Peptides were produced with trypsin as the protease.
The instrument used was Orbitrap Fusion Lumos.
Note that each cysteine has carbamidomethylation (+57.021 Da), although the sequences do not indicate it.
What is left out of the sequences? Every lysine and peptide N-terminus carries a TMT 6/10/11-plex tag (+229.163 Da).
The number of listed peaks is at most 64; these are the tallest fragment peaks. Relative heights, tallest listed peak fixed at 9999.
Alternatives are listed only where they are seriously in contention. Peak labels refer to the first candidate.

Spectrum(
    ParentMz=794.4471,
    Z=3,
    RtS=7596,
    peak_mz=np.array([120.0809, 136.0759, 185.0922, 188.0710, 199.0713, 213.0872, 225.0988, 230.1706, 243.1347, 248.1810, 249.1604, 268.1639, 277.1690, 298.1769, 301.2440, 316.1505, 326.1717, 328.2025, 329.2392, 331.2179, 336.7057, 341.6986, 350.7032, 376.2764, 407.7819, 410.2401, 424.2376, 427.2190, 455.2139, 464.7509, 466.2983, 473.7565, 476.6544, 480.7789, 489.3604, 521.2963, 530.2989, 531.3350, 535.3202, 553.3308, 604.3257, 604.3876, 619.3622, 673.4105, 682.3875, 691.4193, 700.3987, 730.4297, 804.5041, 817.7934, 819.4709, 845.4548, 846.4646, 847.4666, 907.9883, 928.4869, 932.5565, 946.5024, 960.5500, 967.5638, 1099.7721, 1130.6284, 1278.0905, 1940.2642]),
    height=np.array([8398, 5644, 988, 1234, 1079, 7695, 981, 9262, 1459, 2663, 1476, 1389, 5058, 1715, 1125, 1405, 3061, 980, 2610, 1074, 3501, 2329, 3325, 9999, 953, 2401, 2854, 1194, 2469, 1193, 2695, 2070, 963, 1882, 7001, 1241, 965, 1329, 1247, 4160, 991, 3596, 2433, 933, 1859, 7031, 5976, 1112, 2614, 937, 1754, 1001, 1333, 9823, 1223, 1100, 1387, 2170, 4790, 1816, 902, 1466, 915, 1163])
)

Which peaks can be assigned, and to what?
376.2764: y1 | 489.3604: y2 | 604.3876: y3 | 691.4193: y4 | 804.5041: y5 | 967.5638: y6 | 329.2392: b1 | 466.2983: b2 | 553.3308: b3 | 277.1690: b3²⁺ | 700.3987: b4 | 350.7032: b4²⁺ | 847.4666: b5 | 424.2376: b5²⁺ | 960.5500: b6 | 480.7789: b6²⁺ | 673.4105: y4-H2O | 535.3202: b3-H2O | 268.1639: b3-H2O²⁺ | 682.3875: b4-H2O | 341.6986: b4-H2O²⁺ | 301.2440: a1 | 819.4709: a5 | 932.5565: a6 | 185.0922: internal-PD-CO | 213.0872: internal-PD | 225.0988: internal-HS | 243.1347: internal-IE | 316.1505: internal-LSD | 326.1717: internal-IPD | 455.2139: internal-PDIE | 120.0809: imm(F) | 136.0759: imm(Y) | 230.1706: cleaved tag

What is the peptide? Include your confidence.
{"VHSFFIPDIEYLSDLK": "99%"}

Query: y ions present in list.
y1, y2, y3, y4, y5 and y6.

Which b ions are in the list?
b1, b2, b3, b4, b5 and b6.